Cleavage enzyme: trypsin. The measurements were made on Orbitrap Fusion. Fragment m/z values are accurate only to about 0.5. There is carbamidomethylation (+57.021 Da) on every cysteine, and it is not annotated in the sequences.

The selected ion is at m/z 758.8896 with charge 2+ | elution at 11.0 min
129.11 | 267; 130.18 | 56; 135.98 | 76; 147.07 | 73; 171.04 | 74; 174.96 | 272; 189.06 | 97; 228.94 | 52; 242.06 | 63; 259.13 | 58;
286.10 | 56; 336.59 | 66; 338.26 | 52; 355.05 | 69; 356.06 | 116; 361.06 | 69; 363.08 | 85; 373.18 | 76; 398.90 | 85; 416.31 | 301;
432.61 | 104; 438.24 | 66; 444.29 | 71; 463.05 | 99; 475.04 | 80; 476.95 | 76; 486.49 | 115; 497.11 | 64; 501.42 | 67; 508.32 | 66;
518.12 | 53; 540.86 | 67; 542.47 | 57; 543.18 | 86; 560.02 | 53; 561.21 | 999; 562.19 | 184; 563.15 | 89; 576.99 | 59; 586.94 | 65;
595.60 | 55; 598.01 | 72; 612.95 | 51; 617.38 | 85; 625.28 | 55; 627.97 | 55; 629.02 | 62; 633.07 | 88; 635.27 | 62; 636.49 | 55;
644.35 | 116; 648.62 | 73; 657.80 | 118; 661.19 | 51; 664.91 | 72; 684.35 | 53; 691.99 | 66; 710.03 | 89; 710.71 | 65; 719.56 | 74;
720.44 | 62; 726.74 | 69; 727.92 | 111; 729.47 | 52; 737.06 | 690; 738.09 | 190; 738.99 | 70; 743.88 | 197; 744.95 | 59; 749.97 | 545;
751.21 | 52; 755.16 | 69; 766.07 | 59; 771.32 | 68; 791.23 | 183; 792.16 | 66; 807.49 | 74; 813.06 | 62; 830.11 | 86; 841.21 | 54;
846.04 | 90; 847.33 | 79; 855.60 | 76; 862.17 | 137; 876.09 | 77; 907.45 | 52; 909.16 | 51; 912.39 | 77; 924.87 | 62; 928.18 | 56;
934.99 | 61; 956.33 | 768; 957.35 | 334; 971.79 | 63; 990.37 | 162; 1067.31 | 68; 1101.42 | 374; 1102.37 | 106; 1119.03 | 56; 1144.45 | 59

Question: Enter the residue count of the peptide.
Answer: It contains 14 residues.

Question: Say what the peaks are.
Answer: 174.96 -> y_1 +R | 373.18 -> y_3 +PT | 561.21 -> y_5 +TS | 1101.42 -> y_10 | 189.06 -> b_2 +TS | 956.33 -> b_9 | 1144.45 -> b_11 +TS | 355.05 -> y_3-H2O | 356.06 -> y_3-NH3 | 543.18 -> y_5-H2O | 771.32 -> y_7-H2O | 171.04 -> b_2-H2O | 242.06 -> b_3-H2O | 749.97 -> prec-H2O^2+ | 562.19 -> y_5 isotope | 957.35 -> b_9 isotope | 1102.37 -> y_10 isotope

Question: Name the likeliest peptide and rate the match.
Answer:
1. TSARPQSIDTSPTR (confidence 99%)

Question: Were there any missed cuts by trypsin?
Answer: Count: 0.

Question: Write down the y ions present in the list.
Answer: y1, y3, y5 and y10.

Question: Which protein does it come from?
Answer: Eukaryotic initiation factor 4B (eIF4B, Q7PLL3, Drosophila melanogaster), residues 227 to 240.

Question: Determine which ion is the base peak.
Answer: The ion at m/z 561.21 is y_5, corresponding to the last 5 residues (TSPTR), charge 1+.